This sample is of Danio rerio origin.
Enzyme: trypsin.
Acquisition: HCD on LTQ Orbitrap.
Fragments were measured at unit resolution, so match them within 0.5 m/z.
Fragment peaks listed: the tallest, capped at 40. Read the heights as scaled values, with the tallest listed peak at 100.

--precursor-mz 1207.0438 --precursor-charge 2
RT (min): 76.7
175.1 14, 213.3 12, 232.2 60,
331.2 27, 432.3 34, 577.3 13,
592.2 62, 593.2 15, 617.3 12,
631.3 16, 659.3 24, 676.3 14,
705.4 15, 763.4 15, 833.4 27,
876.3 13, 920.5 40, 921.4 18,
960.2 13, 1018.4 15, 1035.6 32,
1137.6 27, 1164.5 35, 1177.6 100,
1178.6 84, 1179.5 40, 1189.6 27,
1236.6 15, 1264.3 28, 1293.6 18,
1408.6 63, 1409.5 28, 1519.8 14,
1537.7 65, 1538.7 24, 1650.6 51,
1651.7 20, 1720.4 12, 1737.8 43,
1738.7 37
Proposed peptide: VLGENYSLEDEEDSQIC[+57.0215]TVGR (confidence 99%)
Protein's organism: Danio rerio
Precursor neutral mass: 2412.073 Da
Order not shown by the fragments: V1-L2, G3-Y6
Assignments:
175.1 14 = y1+, 213.3 12 = b2+, 232.2 60 = y2+,
331.2 27 = y3+, 432.3 34 = y4+, 577.3 13 = ?,
592.2 62 = y5+, 593.2 15 = y5+ M+1, 617.3 12 = ?,
631.3 16 = ?, 659.3 24 = b6-NH3+, 676.3 14 = b6+,
705.4 15 = y6+, 763.4 15 = b7+, 833.4 27 = y7+,
876.3 13 = b8+, 920.5 40 = y8+, 921.4 18 = y8+ M+1,
960.2 13 = ?, 1018.4 15 = ?, 1035.6 32 = y9+,
1137.6 27 = ?, 1164.5 35 = y10+, 1177.6 100 = ?,
1178.6 84 = ?, 1179.5 40 = ?, 1189.6 27 = ?,
1236.6 15 = ?, 1264.3 28 = ?, 1293.6 18 = y11+,
1408.6 63 = y12+, 1409.5 28 = y12+ M+1, 1519.8 14 = ?,
1537.7 65 = y13+, 1538.7 24 = y13+ M+1, 1650.6 51 = y14+,
1651.7 20 = y14+ M+1, 1720.4 12 = ?, 1737.8 43 = y15+,
1738.7 37 = y15+ M+1